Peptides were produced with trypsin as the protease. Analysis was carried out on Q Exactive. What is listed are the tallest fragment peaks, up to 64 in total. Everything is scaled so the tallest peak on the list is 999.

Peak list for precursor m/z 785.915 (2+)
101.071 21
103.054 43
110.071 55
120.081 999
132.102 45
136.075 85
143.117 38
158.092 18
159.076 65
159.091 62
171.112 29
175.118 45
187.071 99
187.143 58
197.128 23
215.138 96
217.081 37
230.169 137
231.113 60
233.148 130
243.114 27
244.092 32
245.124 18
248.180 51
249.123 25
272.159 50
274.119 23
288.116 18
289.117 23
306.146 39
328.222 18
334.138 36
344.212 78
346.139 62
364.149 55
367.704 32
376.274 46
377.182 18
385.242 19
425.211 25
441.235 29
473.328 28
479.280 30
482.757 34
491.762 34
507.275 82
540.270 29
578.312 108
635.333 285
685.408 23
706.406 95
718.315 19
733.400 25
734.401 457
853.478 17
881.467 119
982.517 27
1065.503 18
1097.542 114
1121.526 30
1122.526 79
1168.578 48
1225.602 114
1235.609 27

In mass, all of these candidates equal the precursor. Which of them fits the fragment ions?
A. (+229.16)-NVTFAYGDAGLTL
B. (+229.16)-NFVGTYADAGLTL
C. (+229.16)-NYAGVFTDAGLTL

Option C.

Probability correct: 99%
Peak assignments:
immonium F: 120.081
b5: 734.401
b4: 635.333
whole tag: 230.169
y2: 233.148
b6: 881.467
b10: 1225.602
b8: 1097.542
b3: 578.312
internal DA: 187.071
y2-H2O: 215.138
a5: 706.406
immonium Y: 136.075
b2: 507.275
b1: 344.212
internal DA-CO: 159.076
internal FTD-H2O: 346.139
internal FT-H2O: 231.113
internal FTD: 364.149
internal GLT: 272.159
b9: 1168.578
y1: 132.102
internal GL-CO: 143.117
internal TD: 217.081
internal DAG: 244.092
a2: 479.280
internal GL: 171.112
b7: 982.517
internal FT: 249.123
y4-H2O: 385.242
y3-H2O: 328.222
internal TDA: 288.116
a6: 853.478